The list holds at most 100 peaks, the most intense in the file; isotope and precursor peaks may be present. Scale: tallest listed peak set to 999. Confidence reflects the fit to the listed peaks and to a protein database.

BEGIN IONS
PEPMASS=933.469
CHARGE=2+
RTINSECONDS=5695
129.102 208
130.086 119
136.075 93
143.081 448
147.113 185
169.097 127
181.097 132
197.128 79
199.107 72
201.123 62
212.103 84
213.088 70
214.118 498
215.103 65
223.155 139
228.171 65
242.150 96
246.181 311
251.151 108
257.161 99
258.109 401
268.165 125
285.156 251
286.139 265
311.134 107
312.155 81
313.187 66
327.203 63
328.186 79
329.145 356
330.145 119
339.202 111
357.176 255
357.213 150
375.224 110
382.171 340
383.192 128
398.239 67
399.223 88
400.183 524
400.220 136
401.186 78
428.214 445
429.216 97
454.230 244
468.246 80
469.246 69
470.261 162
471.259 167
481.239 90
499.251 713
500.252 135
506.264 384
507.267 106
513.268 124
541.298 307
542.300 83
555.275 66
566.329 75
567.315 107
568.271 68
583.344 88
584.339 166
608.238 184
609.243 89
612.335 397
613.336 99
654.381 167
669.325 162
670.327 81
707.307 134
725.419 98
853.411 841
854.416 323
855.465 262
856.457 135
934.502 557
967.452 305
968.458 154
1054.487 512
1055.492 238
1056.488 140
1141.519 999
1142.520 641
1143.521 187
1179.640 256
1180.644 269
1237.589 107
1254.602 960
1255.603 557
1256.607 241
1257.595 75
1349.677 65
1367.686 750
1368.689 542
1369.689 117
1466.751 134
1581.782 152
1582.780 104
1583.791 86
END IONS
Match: AAAADVILSSNPSYMEVK
Assignment confidence: very high
Calculated mass: 1864.9241 Da; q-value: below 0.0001; From protein: Vitellogenin domain-containing protein (mttp, A0A8C4DHA7); Neutral mass: 1864.923 Da
Peaks accounted for: 129.102 y1-H2O, 130.086 y1-NH3, 136.075 immonium Y, 143.081 b2, 147.113 y1, 201.123 internal-LS, 212.103 internal-NP, 214.118 b3, 215.103 internal-DV, 228.171 y2-H2O, 246.181 y2, 257.161 a4, 258.109 internal-AAD, 285.156 b4, 286.139 internal-ADV, 328.186 internal-DVI, 329.145 internal-AAAD, 330.145 internal-AAAD isotope, 357.176 internal-AADV, 357.213 y3-H2O, 375.224 y3, 382.171 b5-H2O, 399.223 internal-ADVI, 400.183 b5, 401.186 b5 isotope, 471.259 a6, 481.239 b6-H2O, 499.251 b6, 500.252 b6 isotope, 506.264 y4, 507.267 y4 isotope, 584.339 a7, 608.238 internal-PSYME, 609.243 internal-PSYME isotope, 612.335 b7, 613.336 b7 isotope, 669.325 y5, 670.327 y5 isotope, 707.307 internal-PSYMEV, 725.419 b8, 853.411 y7, 854.416 y7 isotope, 967.452 y8, 968.458 y8 isotope, 1054.487 y9, 1055.492 y9 isotope, 1056.488 y9 2nd isotope, 1141.519 y10, 1142.520 y10 isotope, 1143.521 y10 2nd isotope, 1254.602 y11, 1255.603 y11 isotope, 1256.607 y11 2nd isotope, 1349.677 y12-H2O, 1367.686 y12, 1368.689 y12 isotope, 1369.689 y12 2nd isotope, 1466.751 y13, 1581.782 y14, 1582.780 y14 isotope, 1583.791 y14 2nd isotope

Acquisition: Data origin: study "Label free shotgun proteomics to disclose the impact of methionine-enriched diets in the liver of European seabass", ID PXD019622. Species of origin: Dicentrarchus labrax. The sample: material: liver; time: 85 days of feeding. The proteins were cleaved with trypsin. These spectra were measured on Q Exactive.